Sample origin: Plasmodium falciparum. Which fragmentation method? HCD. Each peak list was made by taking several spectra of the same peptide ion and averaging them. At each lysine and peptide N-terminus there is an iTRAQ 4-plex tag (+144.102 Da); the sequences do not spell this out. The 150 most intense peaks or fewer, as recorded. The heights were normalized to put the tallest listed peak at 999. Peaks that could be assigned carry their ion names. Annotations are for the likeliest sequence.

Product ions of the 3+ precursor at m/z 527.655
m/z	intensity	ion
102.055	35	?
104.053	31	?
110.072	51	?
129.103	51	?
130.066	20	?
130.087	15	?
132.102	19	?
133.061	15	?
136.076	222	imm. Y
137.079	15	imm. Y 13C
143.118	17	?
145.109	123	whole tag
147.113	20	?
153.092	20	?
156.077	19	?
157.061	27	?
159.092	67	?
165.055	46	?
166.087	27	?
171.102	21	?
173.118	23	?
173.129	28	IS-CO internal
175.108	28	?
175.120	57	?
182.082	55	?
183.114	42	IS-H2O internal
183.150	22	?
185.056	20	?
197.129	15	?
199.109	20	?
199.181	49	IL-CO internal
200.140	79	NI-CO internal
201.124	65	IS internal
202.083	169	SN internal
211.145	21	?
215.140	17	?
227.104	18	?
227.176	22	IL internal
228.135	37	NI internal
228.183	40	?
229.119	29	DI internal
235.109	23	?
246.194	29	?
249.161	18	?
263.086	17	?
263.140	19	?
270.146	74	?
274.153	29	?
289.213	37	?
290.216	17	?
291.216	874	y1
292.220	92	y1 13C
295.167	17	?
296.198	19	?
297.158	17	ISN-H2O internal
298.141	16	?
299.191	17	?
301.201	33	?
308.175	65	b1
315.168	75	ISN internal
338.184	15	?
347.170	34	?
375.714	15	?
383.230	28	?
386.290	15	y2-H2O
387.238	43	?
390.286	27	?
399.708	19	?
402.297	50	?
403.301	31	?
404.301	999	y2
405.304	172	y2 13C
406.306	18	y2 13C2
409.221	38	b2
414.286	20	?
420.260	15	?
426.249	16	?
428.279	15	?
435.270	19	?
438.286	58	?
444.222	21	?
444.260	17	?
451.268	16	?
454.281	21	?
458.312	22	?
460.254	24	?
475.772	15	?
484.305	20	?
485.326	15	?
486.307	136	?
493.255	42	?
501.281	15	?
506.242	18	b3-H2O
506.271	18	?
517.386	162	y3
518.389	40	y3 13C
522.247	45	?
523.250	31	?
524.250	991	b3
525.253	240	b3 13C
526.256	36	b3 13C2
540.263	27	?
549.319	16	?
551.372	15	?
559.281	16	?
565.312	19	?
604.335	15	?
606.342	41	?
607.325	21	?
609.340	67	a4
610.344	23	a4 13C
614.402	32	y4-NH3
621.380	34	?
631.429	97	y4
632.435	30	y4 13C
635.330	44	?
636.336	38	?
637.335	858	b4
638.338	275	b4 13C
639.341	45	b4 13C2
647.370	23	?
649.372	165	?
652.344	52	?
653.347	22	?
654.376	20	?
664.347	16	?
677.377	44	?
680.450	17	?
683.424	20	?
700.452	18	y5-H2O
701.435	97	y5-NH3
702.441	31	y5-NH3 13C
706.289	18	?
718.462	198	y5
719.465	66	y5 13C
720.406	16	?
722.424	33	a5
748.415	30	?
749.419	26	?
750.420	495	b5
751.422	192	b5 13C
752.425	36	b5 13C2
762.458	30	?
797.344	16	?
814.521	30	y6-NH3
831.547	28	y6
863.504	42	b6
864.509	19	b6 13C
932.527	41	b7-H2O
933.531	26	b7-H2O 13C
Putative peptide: YTDILISNILK (99%)
Mods: only the fixed ones; Bonds covered: 10 of 10; Order not shown by the fragments: none